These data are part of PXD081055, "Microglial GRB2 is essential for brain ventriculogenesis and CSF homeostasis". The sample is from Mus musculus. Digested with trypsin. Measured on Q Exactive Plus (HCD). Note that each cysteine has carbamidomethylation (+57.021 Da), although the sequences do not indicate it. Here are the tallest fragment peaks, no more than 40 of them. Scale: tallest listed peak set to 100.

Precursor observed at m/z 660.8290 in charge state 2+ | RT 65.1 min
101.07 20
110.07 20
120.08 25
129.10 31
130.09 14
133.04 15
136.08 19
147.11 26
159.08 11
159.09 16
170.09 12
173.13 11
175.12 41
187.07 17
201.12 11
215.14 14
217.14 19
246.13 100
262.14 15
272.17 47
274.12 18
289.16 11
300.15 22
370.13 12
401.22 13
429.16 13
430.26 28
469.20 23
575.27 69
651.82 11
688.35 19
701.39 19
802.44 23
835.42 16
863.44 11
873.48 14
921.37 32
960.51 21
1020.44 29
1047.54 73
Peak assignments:
m/z 147.11: y1
m/z 262.14: y2
m/z 575.27: y5
m/z 688.35: y6
m/z 835.42: y7
m/z 129.10: y1-18
m/z 130.09: y1-17
m/z 370.13: b4-17
m/z 469.20: b5-17
m/z 101.07: a1
m/z 651.82: precursor-18^2
m/z 429.16: PTDD internal
m/z 120.08: imm F
Top hit: QSGNVFLPTDDK
Confidence: high, 90%
Modifications: none
Matched intensity: 31%
Cleavages seen: 5 of 11
Organism: Mus musculus
Observed mass: 1319.643 Da
Order taken from the database: Q1-V5, P8-D10